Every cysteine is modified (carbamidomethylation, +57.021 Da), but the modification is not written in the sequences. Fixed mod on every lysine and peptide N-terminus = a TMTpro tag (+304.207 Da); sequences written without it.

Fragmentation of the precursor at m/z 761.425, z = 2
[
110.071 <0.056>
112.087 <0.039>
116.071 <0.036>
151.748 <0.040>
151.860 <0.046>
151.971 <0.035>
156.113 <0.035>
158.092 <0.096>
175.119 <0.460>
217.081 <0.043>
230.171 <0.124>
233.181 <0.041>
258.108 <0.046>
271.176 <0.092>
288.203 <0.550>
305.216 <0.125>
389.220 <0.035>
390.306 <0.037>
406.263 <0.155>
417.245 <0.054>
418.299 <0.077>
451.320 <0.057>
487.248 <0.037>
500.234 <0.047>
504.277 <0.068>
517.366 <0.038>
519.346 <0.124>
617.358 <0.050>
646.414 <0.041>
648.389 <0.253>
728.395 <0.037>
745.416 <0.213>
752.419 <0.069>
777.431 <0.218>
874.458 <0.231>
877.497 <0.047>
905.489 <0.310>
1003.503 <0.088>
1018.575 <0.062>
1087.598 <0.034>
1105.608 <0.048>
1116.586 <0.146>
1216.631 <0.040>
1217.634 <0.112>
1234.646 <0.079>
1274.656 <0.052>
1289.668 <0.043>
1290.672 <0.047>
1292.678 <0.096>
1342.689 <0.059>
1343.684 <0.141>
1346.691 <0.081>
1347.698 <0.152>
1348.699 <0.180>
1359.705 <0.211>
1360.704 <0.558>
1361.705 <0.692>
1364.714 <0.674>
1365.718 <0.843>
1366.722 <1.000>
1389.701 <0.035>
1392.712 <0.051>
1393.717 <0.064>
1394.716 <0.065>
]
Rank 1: TLEEQISEIR
Assignment confidence: high
PTMs: only the fixed ones
Explained intensity: 39%
Cleavages seen: 9 of 9
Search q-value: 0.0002
Protein: CDK5 regulatory subunit-associated protein 2 (CDK5RAP2, Q96SN8)
Species: Homo sapiens
Neutral mass: 1520.835 Da
Identified fragments:
[
110.071 <0.056> <?>
112.087 <0.039> <immonium R-NH3>
116.071 <0.036> <?>
151.748 <0.040> <?>
151.860 <0.046> <?>
151.971 <0.035> <?>
156.113 <0.035> <?>
158.092 <0.096> <y1-NH3>
175.119 <0.460> <y1>
217.081 <0.043> <?>
230.171 <0.124> <?>
233.181 <0.041> <?>
258.108 <0.046> <?>
271.176 <0.092> <y2-NH3>
288.203 <0.550> <y2>
305.216 <0.125> <cleaved tag>
389.220 <0.035> <?>
390.306 <0.037> <?>
406.263 <0.155> <b1>
417.245 <0.054> <y3>
418.299 <0.077> <?>
451.320 <0.057> <?>
487.248 <0.037> <y4-NH3>
500.234 <0.047> <int. LEEQ>
504.277 <0.068> <y4>
517.366 <0.038> <?>
519.346 <0.124> <b2>
617.358 <0.050> <y5>
646.414 <0.041> <?>
648.389 <0.253> <b3>
728.395 <0.037> <y6-NH3>
745.416 <0.213> <y6>
752.419 <0.069> <prec-H2O^2>
777.431 <0.218> <b4>
874.458 <0.231> <y7>
877.497 <0.047> <a5>
905.489 <0.310> <b5>
1003.503 <0.088> <y8>
1018.575 <0.062> <b6>
1087.598 <0.034> <b7-H2O>
1105.608 <0.048> <b7>
1116.586 <0.146> <y9>
1216.631 <0.040> <b8-H2O>
1217.634 <0.112> <?>
1234.646 <0.079> <b8>
1274.656 <0.052> <?>
1289.668 <0.043> <?>
1290.672 <0.047> <?>
1292.678 <0.096> <?>
1342.689 <0.059> <?>
1343.684 <0.141> <?>
1346.691 <0.081> <?>
1347.698 <0.152> <?>
1348.699 <0.180> <?>
1359.705 <0.211> <?>
1360.704 <0.558> <?>
1361.705 <0.692> <?>
1364.714 <0.674> <?>
1365.718 <0.843> <?>
1366.722 <1.000> <?>
1389.701 <0.035> <?>
1392.712 <0.051> <?>
1393.717 <0.064> <?>
1394.716 <0.065> <?>
]

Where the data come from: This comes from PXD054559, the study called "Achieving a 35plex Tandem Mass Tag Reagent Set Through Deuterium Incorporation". The specimen is from Homo sapiens. The proteins underwent trypsin digestion. Ion dissociation was performed by HCD.